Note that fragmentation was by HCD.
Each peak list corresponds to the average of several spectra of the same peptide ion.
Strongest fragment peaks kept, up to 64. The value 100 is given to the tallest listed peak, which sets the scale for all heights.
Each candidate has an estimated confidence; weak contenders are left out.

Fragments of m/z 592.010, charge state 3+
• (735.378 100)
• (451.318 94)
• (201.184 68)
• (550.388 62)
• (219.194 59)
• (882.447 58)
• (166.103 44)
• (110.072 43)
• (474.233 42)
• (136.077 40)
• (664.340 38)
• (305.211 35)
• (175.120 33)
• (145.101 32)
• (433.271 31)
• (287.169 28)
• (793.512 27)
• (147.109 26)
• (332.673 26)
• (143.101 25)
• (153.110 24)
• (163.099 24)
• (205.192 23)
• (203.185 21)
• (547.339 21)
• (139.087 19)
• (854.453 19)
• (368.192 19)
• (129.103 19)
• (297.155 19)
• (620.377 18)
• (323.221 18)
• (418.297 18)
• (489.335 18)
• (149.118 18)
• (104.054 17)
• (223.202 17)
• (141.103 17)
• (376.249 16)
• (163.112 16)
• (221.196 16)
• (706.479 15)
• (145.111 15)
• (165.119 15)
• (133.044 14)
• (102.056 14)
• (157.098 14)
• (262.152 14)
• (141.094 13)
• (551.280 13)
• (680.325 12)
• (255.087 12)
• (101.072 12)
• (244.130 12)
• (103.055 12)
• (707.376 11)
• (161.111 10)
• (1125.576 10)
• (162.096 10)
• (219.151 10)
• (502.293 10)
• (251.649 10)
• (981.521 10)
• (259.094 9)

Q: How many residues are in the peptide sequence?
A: Residue count: 11.

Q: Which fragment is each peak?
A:
735.38,b4
451.32,y1
550.39,y2
882.45,b5
664.34,b3
305.21,tag ion
433.27,b1
793.51,y5
854.45,a5
706.48,y4
133.04,imm. C(cam)
101.07,imm. Q
244.13,internal-VSG
707.38,a4
1125.58,b8
981.52,b6

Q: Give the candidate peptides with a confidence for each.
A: [iTRAQ8plex]-QC[Carbamidomethyl]AAFVSGVVK[iTRAQ8plex] (0.99)

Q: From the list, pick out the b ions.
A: b1, b3, b4, b5, b6 and b8.

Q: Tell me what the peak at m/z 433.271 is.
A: Peak at m/z 433.271, assigned b1: the first residue (Q), charge 1+.

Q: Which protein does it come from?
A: DNA topoisomerase 4 subunit B (parE, P20083), residues 341 to 351.

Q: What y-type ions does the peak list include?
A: y1, y2, y4 and y5.